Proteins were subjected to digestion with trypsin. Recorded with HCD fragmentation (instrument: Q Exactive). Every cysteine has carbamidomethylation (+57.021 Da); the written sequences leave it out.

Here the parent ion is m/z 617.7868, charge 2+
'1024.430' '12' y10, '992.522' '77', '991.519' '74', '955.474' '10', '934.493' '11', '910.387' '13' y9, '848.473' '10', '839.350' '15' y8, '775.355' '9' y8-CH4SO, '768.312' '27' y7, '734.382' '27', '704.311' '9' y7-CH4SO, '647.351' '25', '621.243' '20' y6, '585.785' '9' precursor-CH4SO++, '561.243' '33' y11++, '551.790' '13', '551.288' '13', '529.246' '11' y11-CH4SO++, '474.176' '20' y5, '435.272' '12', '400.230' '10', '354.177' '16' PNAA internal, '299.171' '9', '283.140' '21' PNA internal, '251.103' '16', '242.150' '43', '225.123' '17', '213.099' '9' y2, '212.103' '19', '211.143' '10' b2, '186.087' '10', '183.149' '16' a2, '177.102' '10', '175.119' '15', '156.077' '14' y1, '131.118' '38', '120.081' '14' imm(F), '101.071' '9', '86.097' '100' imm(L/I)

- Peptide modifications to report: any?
  Yes (oxidation on M10).

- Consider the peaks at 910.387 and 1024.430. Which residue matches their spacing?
  The match is asparagine (N): gap 114.043, residue mass 114.043.

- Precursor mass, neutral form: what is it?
  1233.559 Da, the result of (m/z minus 1.00728) times 2.

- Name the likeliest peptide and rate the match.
  LPNAAFFGGM(+15.99)GH (confident)